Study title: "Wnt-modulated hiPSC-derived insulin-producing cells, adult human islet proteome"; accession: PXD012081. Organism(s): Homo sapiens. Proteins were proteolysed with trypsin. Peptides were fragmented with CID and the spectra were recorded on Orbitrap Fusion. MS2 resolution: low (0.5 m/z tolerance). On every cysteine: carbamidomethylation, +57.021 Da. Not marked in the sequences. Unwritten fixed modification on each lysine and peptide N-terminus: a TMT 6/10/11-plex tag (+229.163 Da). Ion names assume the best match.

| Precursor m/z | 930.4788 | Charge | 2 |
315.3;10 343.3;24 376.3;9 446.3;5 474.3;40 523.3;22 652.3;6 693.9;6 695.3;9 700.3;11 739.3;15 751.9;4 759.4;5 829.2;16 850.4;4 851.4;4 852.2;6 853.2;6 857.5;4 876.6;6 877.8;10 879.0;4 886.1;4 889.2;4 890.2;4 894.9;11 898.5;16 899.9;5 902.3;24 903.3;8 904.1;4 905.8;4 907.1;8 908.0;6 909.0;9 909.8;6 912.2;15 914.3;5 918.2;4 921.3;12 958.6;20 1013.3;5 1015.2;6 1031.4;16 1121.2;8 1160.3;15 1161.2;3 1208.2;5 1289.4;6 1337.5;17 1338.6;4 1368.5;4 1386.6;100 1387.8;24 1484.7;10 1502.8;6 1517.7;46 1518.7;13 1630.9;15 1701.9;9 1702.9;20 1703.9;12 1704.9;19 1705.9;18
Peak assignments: 376.3 y1 +K, 523.3 y2 +F, 652.3 y3 +E, 739.3 y4 +S, 902.3 y5 +Y, 1031.4 y6 +E, 1160.3 y7 +E, 1289.4 y8 +E, 1386.6 y9 +P, 693.9 y9(2+), 1517.7 y10 +M, 759.4 y10(2+), 343.3 b1 +I, 474.3 b2 +M, 700.3 b4 +PE, 829.2 b5 +E, 958.6 b6 +E, 1337.5 b9 +YSE, 1484.7 b10 +F, 1013.3 y6-H2O, 1368.5 y9-H2O, 315.3 a1, 446.3 a2, 921.3 parent-H2O(2+), 903.3 y5 M+1, 1161.2 y7 M+1, 1338.6 b9 M+1, 1518.7 y10 M+1
Putative peptide: IMPEEEYSEFK [0.99]
Modified residues: only the fixed ones
Molecular formula: C79[13C]8H132N14[15N]2O26S
Monoisotopic mass: 1858.9428 Da
Cleavages seen: 10 of 10
Protein match: Ras GTPase-activating protein 1 (RASA1, P20936)
Position in protein: 717-727
Organism: Homo sapiens
Order taken from the database: none